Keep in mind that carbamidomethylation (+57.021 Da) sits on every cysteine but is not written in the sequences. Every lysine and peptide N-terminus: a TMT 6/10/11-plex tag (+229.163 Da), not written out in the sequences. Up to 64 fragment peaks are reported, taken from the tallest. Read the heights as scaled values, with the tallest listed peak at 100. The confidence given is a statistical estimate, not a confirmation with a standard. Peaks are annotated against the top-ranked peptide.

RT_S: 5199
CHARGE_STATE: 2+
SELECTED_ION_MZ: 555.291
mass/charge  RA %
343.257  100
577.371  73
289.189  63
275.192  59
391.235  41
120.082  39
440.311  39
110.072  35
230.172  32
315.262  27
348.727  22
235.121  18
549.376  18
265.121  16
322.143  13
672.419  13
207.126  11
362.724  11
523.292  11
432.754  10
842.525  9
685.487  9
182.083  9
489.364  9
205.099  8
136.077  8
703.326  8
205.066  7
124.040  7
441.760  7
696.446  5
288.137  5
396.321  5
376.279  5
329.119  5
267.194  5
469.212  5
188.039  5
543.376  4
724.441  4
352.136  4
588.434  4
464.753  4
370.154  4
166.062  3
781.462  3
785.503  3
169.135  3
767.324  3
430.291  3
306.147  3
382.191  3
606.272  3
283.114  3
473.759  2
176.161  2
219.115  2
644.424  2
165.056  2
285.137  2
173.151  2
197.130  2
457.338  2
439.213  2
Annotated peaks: 110.072 is Imm-H | 120.082 is Imm-F | 136.077 is Imm-Y | 182.083 is y1 | 205.066 is internal GM[Oxidation] | 205.099 is internal FG | 207.126 is internal PH-28 | 230.172 is intact tag | 235.121 is internal PH | 265.121 is y2-64 | 285.137 is internal HF | 315.262 is a1 | 322.143 is y3-64 | 329.119 is y2 | 343.257 is b1 | 352.136 is internal FGM[Oxidation] | 362.724 is b4(2+) | 382.191 is internal PHF | 391.235 is b5(2+) | 439.213 is internal PHFG | 440.311 is b2 | 464.753 is b6(2+) | 469.212 is y4-64 | 523.292 is prec-64(2+) | 549.376 is a3 | 577.371 is b3 | 606.272 is y5-64 | 696.446 is a4 | 703.326 is y6-64 | 724.441 is b4 | 767.324 is y6 | 781.462 is b5
Peptide: IPHFGM[Oxidation]Y [98%]
PTMs: oxidation on M6
Elemental formula: C50[13C]4H77N10[15N]O12S
Theoretical neutral mass: 1108.5578 Da
Explained intensity: 67%
Bonds covered: 6 of 6
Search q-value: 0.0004
From protein: DEAD/DEAH box helicase domain protein (Dhaf_0631, B8FV51)
Protein positions: 194-200
Organism: Desulfitobacterium hafniense
Neutral mass: 1108.567 Da

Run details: Sample species: Desulfitobacterium hafniense DCB-2. Sample details: strain: DCB-2; material: cells; extract: OFF-Gel peptide fraction; fraction: 09. Proteolysis was carried out with trypsin. MS2 spectra: HCD, acquired on Orbitrap Fusion Lumos.